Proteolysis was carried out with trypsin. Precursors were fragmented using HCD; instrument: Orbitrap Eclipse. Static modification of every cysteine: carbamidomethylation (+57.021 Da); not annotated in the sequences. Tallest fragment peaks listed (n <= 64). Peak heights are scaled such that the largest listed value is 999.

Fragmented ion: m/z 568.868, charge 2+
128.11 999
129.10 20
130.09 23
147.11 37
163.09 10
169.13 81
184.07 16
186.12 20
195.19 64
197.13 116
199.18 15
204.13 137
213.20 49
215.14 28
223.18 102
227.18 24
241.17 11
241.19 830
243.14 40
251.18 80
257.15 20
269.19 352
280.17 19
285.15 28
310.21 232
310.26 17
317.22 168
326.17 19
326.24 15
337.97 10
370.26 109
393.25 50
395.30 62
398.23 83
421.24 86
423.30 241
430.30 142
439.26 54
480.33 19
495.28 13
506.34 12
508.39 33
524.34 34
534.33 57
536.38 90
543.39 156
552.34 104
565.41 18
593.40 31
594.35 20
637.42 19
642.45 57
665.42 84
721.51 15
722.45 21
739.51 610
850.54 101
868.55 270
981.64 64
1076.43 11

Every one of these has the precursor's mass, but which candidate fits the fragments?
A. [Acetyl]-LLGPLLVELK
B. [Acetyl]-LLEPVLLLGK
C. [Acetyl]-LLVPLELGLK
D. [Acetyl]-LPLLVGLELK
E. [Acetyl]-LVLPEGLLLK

B
Matched b and y ions stand at 4 for A, 14 for B, 6 for C, 2 for D and 4 for E.

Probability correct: 85%
Annotated peaks: 128.11 [a1]; 129.10 [y1-18]; 130.09 [y1-17]; 147.11 [y1]; 169.13 [internal PV-28]; 186.12 [y2-18]; 197.13 [internal PV]; 199.18 [internal LL-28]; 204.13 [y2]; 215.14 [internal LE-28]; 227.18 [internal LL]; 241.19 [a2]; 243.14 [internal LE]; 251.18 [b2-18]; 269.19 [b2]; 310.21 [internal PVL]; 317.22 [y3]; 326.17 [internal EPV]; 326.24 [internal VLL]; 370.26 [y7(2+)]; 398.23 [b3]; 423.30 [internal PVLL]; 430.30 [y4]; 439.26 [internal LEPV]; 495.28 [b4]; 536.38 [internal PVLLL]; 543.39 [y5]; 593.40 [internal PVLLLG]; 594.35 [b5]; 642.45 [y6]; 739.51 [y7]; 850.54 [y8-18]; 868.55 [y8]; 981.64 [y9]